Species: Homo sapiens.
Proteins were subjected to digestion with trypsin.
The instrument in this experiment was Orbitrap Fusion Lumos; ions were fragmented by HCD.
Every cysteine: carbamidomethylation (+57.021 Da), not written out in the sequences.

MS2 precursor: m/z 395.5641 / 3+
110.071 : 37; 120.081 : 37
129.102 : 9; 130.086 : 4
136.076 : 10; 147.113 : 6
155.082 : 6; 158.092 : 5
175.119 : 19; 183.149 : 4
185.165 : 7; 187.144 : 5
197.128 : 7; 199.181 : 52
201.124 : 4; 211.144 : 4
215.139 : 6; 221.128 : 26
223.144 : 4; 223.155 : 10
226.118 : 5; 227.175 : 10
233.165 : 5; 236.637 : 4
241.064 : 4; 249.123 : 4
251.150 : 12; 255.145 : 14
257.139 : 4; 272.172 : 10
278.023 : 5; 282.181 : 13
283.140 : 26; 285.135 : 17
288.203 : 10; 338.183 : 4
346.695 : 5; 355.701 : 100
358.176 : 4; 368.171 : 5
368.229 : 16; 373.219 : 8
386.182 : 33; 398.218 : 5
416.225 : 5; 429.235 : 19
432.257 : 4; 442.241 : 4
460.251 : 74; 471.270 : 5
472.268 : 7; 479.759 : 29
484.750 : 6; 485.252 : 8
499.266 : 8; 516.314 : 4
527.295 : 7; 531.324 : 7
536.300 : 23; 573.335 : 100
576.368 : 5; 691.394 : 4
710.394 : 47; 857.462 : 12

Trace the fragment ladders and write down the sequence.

In neutral form, the 3+ precursor at m/z 395.5641 has a mass of 1183.670 Da.

The y-ion series, read from the C-terminus, with a start of 19.018 (water plus a proton):
y1 175.119: +156.101 = R
y2 272.172: +97.053 = P
y3 373.219: +101.047 = T
y4 460.251: +87.032 = S
y5 573.335: +113.084 = L/I
y6 710.394: +137.059 = H
y7 857.462: +147.068 = F
Taking the last y ion from MH+ leaves 327.22 = residues left unassigned

These singly charged ions give only part of the sequence: <gap 327.22>FHLSTPR. Each L may be isoleucine.

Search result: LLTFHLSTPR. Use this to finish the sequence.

LLT accounts for the 327.22 gap (calc. 327.216).
Peptide mass: 1183.671 Da (calculated).

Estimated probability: 99%
Assignments: 110.071 [H immonium] | 120.081 [F immonium] | 158.092 [y1-NH3] | 175.119 [y1] | 187.144 [LT-CO internal] | 197.128 [LT-H2O internal] | 199.181 [a2] | 201.124 [LS internal] | 215.139 [LT internal] | 221.128 [TF-CO internal] | 223.155 [HL-CO internal] | 227.175 [b2] | 249.123 [TF internal] | 251.150 [HL internal] | 255.145 [y2-NH3] | 257.139 [FH-CO internal] | 272.172 [y2] | 285.135 [FH internal] | 338.183 [HLS internal] | 346.695 [y6-H2O 2+] | 355.701 [y6 2+] | 368.171 [TFH-H2O internal] | 373.219 [y3] | 386.182 [TFH internal] | 398.218 [FHL internal] | 429.235 [y7 2+] | 442.241 [y4-H2O] | 460.251 [y4] | 479.759 [y8 2+] | 485.252 [FHLS internal] | 499.266 [LTFH internal] | 527.295 [y9-H2O 2+] | 536.300 [y9 2+] | 573.335 [y5] | 710.394 [y6] | 857.462 [y7]